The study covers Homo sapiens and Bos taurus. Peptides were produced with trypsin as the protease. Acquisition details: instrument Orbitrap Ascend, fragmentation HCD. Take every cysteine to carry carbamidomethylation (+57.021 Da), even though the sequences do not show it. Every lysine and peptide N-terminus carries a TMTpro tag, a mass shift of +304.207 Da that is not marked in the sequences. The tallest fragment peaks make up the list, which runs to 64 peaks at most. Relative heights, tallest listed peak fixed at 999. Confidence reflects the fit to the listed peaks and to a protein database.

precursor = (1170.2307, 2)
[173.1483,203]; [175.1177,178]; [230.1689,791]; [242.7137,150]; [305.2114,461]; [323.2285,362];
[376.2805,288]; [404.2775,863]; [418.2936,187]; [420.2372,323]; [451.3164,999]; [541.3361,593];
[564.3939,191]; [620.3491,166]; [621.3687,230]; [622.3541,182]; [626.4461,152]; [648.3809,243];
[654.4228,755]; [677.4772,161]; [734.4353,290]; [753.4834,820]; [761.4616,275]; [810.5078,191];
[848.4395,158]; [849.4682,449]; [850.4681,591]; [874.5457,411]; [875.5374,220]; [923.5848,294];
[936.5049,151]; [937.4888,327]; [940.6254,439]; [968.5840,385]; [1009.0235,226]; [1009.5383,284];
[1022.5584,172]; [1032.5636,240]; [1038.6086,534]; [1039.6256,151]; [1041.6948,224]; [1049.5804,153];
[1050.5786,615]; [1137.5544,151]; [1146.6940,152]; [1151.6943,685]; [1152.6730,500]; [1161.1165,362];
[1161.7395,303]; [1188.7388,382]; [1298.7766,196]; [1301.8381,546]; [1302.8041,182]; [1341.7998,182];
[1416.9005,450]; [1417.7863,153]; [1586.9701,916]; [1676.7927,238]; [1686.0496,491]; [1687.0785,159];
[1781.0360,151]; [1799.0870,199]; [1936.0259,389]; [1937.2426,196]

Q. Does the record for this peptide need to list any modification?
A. No, nothing to report.

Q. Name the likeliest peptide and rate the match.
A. VHLVGIDIFTGKK [almost certain]

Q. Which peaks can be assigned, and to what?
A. 451.3164 y1 +K, 940.6254 y3 +GK, 1041.6948 y4 +T, 1188.7388 y5 +F, 1301.8381 y6 +I, 1586.9701 y9 +GID, 1686.0496 y10 +V, 1799.0870 y11 +L, 968.5840 y12 2+ +H, 404.2775 b1 +V, 541.3361 b2 +H, 654.4228 b3 +L, 753.4834 b4 +V, 810.5078 b5 +G, 923.5848 b6 +I, 1038.6086 b7 +D, 1151.6943 b8 +I, 1298.7766 b9 +F, 376.2805 a1, 1161.7395 parent-NH3 2+, 305.2114 tag ion

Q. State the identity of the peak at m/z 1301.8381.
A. The signal at m/z 1301.8381 is annotated y6: the last 6 residues (IFTGKK), charge 1+.